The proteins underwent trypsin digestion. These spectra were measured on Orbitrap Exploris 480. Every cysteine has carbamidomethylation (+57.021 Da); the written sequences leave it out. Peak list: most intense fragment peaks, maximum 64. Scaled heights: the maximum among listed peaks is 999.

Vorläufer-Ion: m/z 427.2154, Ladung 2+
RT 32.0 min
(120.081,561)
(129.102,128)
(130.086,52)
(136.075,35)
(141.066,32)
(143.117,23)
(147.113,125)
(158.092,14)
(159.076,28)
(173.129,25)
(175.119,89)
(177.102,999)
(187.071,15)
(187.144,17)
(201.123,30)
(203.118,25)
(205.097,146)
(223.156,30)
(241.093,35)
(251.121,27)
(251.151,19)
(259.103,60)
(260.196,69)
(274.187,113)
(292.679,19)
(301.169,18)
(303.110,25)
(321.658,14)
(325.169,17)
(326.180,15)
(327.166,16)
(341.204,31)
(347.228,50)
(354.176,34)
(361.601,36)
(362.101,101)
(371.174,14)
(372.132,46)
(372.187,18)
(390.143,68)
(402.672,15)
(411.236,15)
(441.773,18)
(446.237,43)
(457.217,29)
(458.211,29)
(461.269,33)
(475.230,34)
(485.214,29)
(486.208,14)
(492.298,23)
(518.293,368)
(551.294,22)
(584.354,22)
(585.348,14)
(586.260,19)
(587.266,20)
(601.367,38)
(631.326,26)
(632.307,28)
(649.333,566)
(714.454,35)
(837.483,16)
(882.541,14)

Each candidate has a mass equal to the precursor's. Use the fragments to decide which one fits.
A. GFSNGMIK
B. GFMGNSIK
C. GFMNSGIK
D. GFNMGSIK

B fits best. Tally of matched b and y ions: 5 for A, 8 for B, 6 for C and 6 for D.

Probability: 0.99
Peak identities:
120.08: imm(F)
129.10: y1-18
130.09: y1-17
147.11: y1
173.13: int(SI-28)
177.10: a2
201.12: int(SI)
205.10: b2
241.09: int(GNS-18)
259.10: int(GNS)
260.20: y2
303.11: int(MGN)
325.17: y6^2
347.23: y3
372.19: int(GNSI)
390.14: int(MGNS)
461.27: y4
518.29: y5
631.33: y6-18
632.31: y6-17
649.33: y6